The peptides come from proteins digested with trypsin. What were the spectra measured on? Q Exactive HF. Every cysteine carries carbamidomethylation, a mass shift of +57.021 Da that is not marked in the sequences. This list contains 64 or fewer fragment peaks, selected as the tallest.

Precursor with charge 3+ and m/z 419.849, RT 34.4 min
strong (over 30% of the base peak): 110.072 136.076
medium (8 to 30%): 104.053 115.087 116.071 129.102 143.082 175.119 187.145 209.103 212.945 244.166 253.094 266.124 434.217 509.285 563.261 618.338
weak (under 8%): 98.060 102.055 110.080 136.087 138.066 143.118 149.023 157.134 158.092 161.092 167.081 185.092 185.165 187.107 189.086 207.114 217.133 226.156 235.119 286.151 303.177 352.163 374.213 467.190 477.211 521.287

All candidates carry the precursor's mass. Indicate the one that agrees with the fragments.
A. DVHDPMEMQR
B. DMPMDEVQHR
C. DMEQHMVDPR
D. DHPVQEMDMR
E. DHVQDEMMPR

Answer: A

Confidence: secure, 99%
Ion assignments: 175.12 y1, 303.18 y2, 434.22 y3, 563.26 y4, 352.16 b3, 467.19 b4, 158.09 y1-NH3, 286.15 y2-NH3, 187.11 a2, 253.09 internal HD, 102.06 E immonium, 104.05 M immonium, 110.07 H immonium